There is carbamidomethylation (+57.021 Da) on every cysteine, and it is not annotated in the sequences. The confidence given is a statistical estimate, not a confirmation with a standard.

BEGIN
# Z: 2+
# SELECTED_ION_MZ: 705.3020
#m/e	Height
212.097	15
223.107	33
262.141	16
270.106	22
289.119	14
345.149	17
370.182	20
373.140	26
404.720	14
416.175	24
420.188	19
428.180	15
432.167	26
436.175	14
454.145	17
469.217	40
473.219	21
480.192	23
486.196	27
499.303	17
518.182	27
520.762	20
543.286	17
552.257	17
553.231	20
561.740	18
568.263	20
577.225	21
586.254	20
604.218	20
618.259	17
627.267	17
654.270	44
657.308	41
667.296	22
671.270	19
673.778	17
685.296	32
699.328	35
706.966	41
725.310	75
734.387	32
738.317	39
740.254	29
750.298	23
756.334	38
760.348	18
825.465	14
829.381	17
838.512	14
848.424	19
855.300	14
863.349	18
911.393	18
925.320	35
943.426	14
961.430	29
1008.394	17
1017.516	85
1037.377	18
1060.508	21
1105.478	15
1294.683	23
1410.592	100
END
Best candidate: SEAPNWATQDSGF, 0.85
Modifications: none
Molecular formula: C61H84N16O23
Monoisotopic mass: 1408.5895 Da
Explained intensity: 27%
Bonds covered: 5 of 12
Taxon: Mus musculus
Residues the ladder does not order: S1-N5, Q9-S11, G12-F13
Annotated peaks:
y7	725.310
y6	654.270
APNW internal	469.217
b7-H2O	738.317
b7	756.334
y2	223.107
b6	685.296
b3-H2O	270.106
b6-H2O	667.296
NWAT internal	473.219
y5	553.231
y8	911.393
y9-NH3	1008.394
y10-NH3	1105.478

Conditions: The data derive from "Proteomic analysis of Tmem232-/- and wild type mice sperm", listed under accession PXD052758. Sample origin: Mus musculus. Sample details: material: sperm from caudal epididymis; time: 8 weeks old; multiplexed genotypes: Tmem232 knockout and wild type. Digestion was done with trypsin. Measured on timsTOF Pro. Charge deconvolution was applied to those fragments whose charge was readable.